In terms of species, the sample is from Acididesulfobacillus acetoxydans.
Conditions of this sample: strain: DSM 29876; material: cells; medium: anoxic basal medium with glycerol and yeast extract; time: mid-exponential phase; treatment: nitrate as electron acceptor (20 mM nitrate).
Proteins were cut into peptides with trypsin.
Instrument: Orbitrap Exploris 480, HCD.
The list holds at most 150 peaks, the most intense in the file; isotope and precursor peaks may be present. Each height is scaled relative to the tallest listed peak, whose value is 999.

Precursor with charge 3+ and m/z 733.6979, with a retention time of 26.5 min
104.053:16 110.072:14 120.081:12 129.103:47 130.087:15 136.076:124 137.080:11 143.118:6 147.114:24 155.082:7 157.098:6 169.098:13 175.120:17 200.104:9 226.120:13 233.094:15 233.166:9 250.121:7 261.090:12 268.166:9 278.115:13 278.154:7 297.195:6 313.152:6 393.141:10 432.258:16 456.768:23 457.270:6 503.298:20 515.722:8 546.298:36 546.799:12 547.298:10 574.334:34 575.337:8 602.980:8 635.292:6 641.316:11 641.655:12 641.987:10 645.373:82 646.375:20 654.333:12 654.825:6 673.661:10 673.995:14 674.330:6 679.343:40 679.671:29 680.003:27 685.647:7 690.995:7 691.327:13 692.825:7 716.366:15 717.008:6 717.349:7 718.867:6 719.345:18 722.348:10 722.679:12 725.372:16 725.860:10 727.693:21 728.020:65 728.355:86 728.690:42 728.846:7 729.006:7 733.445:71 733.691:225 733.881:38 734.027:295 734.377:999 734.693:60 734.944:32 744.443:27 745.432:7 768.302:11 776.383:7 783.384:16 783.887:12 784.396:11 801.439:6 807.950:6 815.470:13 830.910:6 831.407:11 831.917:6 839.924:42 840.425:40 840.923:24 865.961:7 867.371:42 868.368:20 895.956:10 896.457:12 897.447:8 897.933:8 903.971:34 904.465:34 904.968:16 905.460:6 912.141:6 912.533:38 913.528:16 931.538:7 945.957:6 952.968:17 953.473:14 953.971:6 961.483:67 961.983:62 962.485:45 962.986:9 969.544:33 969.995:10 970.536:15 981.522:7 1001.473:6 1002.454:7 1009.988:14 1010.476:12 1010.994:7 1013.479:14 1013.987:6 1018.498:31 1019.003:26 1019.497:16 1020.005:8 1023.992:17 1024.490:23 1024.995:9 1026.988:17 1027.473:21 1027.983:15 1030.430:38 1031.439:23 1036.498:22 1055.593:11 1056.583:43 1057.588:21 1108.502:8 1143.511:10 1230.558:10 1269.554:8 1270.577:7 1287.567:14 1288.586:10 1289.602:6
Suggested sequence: MGHPESEVYLSGPAVAAASAVR - high
Mods: none
Elemental formula: C95H151N27O31S
Theoretical neutral mass: 2198.0790 Da
Intensity explained: 25%
Bond coverage: 13 of 21
Protein match: 3-isopropylmalate dehydratase large subunit (leuC, A0A8S0XXE3)
Residues: 390-411
Observed mass: 2198.072 Da
Order not fixed by the main ion series: M1-E7, S19-V21
Annotation: 104.053: immonium M, 110.072: immonium H, 136.076: immonium Y, 137.080: immonium Y iso1, 155.082: int. GP, 169.098: int. PA, 175.120: y1, 226.120: int. GPA, 268.166: int. PAV, 313.152: int. SGPA, 432.258: y4, 456.768: y10^2, 457.270: y10^2 iso1, 503.298: y5, 515.722: b9^2, 574.334: y6, 575.337: y6 iso1, 635.292: b12-H2O^2, 645.373: y7, 646.375: y7 iso1, 692.825: b13^2, 727.693: parent-H2O^3, 728.020: parent-NH3^3, 728.355: parent-NH3^3 iso1, 728.690: parent-NH3^3 iso2, 744.443: y8, 768.302: b7, 815.470: y9, 867.371: b8, 868.368: b8 iso1, 912.533: y10, 913.528: y10 iso1, 969.544: y11, 1030.430: b9, 1031.439: b9 iso1, 1056.583: y12, 1057.588: y12 iso1, 1143.511: b10, 1230.558: b11, 1269.554: b12-H2O, 1287.567: b12